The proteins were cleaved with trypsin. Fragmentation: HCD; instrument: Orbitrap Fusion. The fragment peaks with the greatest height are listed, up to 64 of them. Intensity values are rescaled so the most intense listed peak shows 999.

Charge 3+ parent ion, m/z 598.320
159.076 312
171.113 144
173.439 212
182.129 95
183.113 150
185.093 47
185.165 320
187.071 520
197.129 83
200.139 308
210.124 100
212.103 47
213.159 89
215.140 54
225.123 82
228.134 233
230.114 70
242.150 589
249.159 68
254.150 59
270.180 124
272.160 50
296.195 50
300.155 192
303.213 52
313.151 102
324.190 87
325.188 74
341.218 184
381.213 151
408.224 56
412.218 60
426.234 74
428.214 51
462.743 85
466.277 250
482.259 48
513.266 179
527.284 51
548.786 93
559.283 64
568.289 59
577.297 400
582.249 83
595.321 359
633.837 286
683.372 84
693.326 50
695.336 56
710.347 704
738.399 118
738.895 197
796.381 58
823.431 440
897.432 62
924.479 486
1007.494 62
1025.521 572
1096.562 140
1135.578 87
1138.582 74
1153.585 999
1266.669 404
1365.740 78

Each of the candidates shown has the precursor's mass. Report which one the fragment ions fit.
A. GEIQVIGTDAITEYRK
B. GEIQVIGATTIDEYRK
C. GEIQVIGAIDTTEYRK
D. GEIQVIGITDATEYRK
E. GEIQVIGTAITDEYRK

B = GEIQVIGATTIDEYRK. For the b and y ions, the match counts are 15 for A, 22 for B, 17 for C, 15 for D and 18 for E.

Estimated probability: 99%
Interpreted peaks: {"303.213": "y2", "466.277": "y3", "595.321": "y4", "710.347": "y5", "823.431": "y6", "412.218": "y6++", "924.479": "y7", "462.743": "y7++", "1025.521": "y8", "513.266": "y8++", "1096.562": "y9", "548.786": "y9++", "1153.585": "y10", "577.297": "y10++", "1266.669": "y11", "633.837": "y11++", "1365.740": "y12", "683.372": "y12++", "187.071": "b2", "300.155": "b3", "428.214": "b4", "527.284": "b5", "693.326": "y5-NH3", "1135.578": "y10-H2O", "568.289": "y10-H2O++", "738.399": "y13-H2O++", "738.895": "y13-NH3++", "159.076": "a2", "272.160": "a3", "171.113": "internal-IG", "185.165": "internal-VI-CO", "197.129": "internal-TI-H2O", "200.139": "internal-QV-CO", "212.103": "internal-GAT-H2O", "213.159": "internal-VI", "215.140": "internal-TI", "228.134": "internal-QV", "230.114": "internal-GAT", "242.150": "internal-IQ", "270.180": "internal-VIG", "341.218": "internal-IQV"}